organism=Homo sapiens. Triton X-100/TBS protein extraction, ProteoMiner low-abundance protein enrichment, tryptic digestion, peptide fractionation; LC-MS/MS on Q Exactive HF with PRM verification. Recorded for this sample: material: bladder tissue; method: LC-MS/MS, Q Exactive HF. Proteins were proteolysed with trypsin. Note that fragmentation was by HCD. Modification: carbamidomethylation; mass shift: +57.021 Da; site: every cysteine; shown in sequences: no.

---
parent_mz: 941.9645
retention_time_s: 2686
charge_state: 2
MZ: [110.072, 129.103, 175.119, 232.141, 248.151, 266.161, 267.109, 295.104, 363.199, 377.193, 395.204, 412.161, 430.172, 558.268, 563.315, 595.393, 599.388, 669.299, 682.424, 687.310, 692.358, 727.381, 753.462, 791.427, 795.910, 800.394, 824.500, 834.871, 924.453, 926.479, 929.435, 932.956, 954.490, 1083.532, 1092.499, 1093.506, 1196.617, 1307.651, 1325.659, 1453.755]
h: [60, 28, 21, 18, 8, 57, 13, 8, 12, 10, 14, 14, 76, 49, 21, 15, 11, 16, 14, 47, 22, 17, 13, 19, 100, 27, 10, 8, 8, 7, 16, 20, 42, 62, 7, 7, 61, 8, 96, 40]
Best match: YEHKEIEYVETVTSR [0.99]
Molecular formula: C83H127N21O29; Theoretical neutral mass: 1881.9109 Da; Precursor error: +1.9 ppm; Share of listed intensity explained: 86%; Protein: BAR/IMD domain-containing adapter protein 2-like 1 (BAIAP2L1, Q9UHR4); Position in protein: 156-170; Protein's organism: Homo sapiens
What each peak is: imm(H) at 110.072, y1 at 175.119, int(HK) at 266.161, int(EH) at 267.109, y3 at 363.199, int(EHK-H2O) at 377.193, int(EHK) at 395.204, b3-H2O at 412.161, b3 at 430.172, b4 at 558.268, y5 at 563.315, b5-H2O at 669.299, b5 at 687.310, y6 at 692.358, y12 2+ at 727.381, y7 at 791.427, y13 2+ at 795.910, b6 at 800.394, b7 at 929.435, precursor-H2O 2+ at 932.956, y8 at 954.490, y9 at 1083.532, b8 at 1092.499, b8 isotope at 1093.506, y10 at 1196.617, y11-H2O at 1307.651, y11 at 1325.659, y12 at 1453.755